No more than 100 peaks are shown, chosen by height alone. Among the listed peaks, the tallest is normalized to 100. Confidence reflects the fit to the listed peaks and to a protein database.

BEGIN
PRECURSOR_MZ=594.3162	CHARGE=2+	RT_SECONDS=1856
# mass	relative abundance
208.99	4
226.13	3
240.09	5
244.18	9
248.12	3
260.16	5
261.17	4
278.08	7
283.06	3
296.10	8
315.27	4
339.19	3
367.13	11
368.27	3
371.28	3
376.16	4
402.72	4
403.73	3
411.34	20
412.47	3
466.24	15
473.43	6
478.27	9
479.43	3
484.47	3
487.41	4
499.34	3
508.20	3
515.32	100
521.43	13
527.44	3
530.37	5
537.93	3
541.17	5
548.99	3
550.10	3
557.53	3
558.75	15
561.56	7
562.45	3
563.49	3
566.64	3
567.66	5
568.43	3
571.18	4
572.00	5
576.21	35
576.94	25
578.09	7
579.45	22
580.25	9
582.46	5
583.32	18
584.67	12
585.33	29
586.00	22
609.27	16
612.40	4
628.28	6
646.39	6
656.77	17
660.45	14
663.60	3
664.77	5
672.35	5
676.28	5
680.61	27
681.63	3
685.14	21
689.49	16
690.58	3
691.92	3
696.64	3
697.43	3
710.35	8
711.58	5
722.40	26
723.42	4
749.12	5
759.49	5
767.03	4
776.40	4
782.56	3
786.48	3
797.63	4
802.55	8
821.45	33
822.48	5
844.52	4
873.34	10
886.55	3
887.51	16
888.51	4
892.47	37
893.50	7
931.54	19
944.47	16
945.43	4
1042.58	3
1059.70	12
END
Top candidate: ASHAVLMYAPK
Conf.: secure, 99%
Backbone bonds with an ion: 10 of 10
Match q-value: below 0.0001
Protein: Protein-disulfide isomerase (dsbA, A0A0H3KAA7)
Location: 88-98
Organism: Staphylococcus aureus
Annotated peaks: y9 2+ (515.32), y8 (892.47), y7 (821.45), parent-H2O 2+ (585.33), y6 (722.40), b6 (579.45), y7 2+ (411.34), y5 (609.27), b9 (944.47), b5 (466.24), y10 2+ (558.75), b10 2+ (521.43), b4 (367.13), b8 (873.34), b6 M+1 (580.25), y4 (478.27), y2 (244.18), b3 (296.10), b7 (710.35), b3-H2O (278.08), y8 M+1 (893.50), y7 M+1 (822.48), y3 (315.27), y6 M+1 (723.42), b9 M+1 (945.43), y4 M+1 (479.43), a4 (339.19), b4 M+1 (368.27), y2-H2O (226.13)

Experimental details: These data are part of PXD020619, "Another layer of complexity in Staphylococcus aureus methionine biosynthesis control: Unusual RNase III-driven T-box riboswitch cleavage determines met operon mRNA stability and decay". The sample derives from Staphylococcus aureus subsp. aureus str. Newman. Sample conditions: strain: Newman; material: cells; medium: chemically defined medium without methionine; treatment: methionine addition after methionine deprivation; dose: 10 mM methionine; time: 240 min after methionine addition; method: Orbitrap Elite, label-free. Proteins were digested with trypsin. Which fragmentation method? CID. Low-resolution MS/MS; allow 0.5 m/z on fragment masses.